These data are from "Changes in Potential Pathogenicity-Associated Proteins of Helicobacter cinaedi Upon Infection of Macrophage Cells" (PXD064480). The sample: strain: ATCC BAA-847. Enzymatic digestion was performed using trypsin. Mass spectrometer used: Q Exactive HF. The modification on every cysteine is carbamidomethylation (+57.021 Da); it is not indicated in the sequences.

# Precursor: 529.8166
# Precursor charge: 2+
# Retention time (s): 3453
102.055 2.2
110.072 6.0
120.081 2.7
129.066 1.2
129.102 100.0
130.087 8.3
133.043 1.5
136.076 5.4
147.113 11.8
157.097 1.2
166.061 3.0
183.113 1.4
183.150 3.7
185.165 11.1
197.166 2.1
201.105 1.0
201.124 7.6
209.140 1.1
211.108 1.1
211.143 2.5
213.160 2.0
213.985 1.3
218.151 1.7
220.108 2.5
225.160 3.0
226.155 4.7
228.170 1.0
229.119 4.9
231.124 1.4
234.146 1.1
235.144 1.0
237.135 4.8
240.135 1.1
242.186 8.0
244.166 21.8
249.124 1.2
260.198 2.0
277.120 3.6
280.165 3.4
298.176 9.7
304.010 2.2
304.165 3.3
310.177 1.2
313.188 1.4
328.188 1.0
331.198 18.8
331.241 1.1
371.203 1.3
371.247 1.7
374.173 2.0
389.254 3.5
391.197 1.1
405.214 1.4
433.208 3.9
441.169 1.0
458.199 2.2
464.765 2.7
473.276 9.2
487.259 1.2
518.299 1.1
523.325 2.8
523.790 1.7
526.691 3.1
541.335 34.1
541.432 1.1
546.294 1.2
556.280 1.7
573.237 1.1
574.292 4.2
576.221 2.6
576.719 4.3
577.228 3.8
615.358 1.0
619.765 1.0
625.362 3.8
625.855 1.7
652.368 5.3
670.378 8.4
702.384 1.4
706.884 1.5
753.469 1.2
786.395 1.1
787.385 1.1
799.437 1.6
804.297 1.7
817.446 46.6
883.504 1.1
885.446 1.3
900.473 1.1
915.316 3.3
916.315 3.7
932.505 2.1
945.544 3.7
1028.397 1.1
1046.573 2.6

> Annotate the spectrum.
y1 147.11; y2 244.17; y3 331.20; y5 541.34; y6 670.38; y7 817.45; y8 945.54; y8++ 473.28; b2 242.19; b3 389.25; b4 518.30; y1-H2O 129.10; y1-NH3 130.09; y2-H2O 226.16; y3-H2O 313.19; y5-H2O 523.33; y6-H2O 652.37; y7-H2O 799.44; y8-NH3++ 464.77; b2-NH3 225.16; b3-H2O 371.25; internal IS-H2O 183.11; internal PI-CO 183.15; internal IS 201.12; internal PI 211.14; internal FE-CO 249.12; internal FE 277.12; internal PIS-H2O 280.17; internal PIS 298.18; internal FEP 374.17; internal KFE 405.21; internal FEPI 487.26; immonium E 102.06; immonium F 120.08

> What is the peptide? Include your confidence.
LKFEPISPK [secure, 99%]

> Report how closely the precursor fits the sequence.
Compared with the calculated m/z (529.8159), the error amounts to +1.4 ppm.

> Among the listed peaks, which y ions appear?
y1, y2, y3, y5, y6, y7 and y8.

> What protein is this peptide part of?
Cysteine--tRNA ligase (cysS, A0ABN0B845), residues 13 to 21.